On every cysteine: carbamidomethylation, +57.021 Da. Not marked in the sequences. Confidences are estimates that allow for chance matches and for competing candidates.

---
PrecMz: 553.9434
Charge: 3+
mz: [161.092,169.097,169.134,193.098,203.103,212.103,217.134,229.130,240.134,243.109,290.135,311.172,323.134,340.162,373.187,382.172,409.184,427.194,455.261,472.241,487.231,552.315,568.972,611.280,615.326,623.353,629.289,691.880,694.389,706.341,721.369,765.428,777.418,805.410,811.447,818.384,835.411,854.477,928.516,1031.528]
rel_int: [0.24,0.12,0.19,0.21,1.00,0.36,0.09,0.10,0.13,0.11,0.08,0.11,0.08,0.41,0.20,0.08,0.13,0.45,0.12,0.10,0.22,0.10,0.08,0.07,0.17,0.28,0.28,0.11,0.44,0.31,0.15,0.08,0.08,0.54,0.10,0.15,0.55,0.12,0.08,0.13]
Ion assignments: {"203.103": "y2", "290.135": "y3", "629.289": "y6", "721.369": "b6", "835.411": "b7", "1031.528": "b9", "611.280": "y6-H2O", "818.384": "b7-NH3", "193.098": "a2", "311.172": "int. NPV", "340.162": "int. QNP", "373.187": "int. PFQ", "427.194": "int. PNQS", "487.231": "int. PFQN"}
Interpretation: GYKPFQNPVPNQSPS (fairly confident)
Mods: none; Theoretical neutral mass: 1658.8053 Da; Matched intensity: 48%; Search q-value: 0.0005; Source protein: Interleukin-4 receptor subunit alpha (Il4r, P16382); Position in protein: 630-644; Protein's organism: Mus musculus; Precursor neutral mass: 1658.808 Da

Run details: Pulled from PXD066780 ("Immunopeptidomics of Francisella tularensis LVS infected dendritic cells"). The peptides were not produced by a protease digestion step. The instrument used was Q Exactive.